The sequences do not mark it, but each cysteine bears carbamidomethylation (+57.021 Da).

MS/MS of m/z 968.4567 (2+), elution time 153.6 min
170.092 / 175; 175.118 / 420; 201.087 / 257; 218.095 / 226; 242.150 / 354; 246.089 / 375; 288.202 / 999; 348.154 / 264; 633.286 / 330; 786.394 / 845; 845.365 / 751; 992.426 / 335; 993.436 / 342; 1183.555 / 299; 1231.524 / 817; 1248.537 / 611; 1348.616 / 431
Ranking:
1) AEFAGLVQQFPDDDDLR (99%)
PTMs: none; Elemental formula: C85H126N22O30; Precursor error: -1.1 ppm; Explained intensity: 70%; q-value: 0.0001; Source protein: TPR repeat-containing protein PA4667 (PA4667, P42810); Taxon: Pseudomonas aeruginosa; Stretches of unproven order: A1-E2, A4-V7, P11-D12
Explained peaks:
| m/z | ion |
|---|---|
| 288.202 | y2 |
| 1231.524 | y10-NH3 |
| 845.365 | y7 |
| 1248.537 | y10 |
| 175.118 | y1 |
| 242.150 | int. AGL |
| 993.436 | y8 M+1 |
| 992.426 | y8 |
| 633.286 | y5 |
| 348.154 | b3 |
| 201.087 | b2 |

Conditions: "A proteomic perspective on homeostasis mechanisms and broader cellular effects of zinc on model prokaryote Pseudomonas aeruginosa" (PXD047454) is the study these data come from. Derived from Pseudomonas aeruginosa PAO1. Experimental condition: material: cells; medium: M9 minimal medium; time: 16 h (mid-log phase). Digested with trypsin. The spectra were recorded on Q Exactive.